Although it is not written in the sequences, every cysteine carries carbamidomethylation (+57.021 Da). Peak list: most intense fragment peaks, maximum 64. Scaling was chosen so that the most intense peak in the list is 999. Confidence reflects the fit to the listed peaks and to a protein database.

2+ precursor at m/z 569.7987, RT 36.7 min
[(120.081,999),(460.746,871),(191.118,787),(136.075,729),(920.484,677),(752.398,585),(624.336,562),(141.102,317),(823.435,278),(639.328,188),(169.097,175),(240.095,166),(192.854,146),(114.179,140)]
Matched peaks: y6+ (624.336), y7+ +Q (752.398), y8+ +A (823.435), y9+ +P (920.484), y9++ (460.746), a2+ (191.118), internal-PA-CO (141.102), internal-PA (169.097), imm F (120.081)
Proposed peptides:
  AFPAQTAGTFK, fairly confident, 90%
Molecular formula: C53H79N13O15
Calculated mass: 1137.5819 Da
Mass error: +0.9 ppm
Intensity explained: 79%
Backbone bonds with an ion: 4 of 10
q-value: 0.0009
Measured neutral mass: 1137.583 Da
Stretches of unproven order: A1-F2, T6-K11

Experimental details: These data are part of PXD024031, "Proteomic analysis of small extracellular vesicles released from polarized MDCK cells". The sample is from Canis lupus familiaris. Sample details: strain: MDCK; material: small extracellular vesicles (100,000 g pellet) from conditioned medium; medium: culture medium without fetal bovine serum. Digest: trypsin. These spectra were measured on Q Exactive.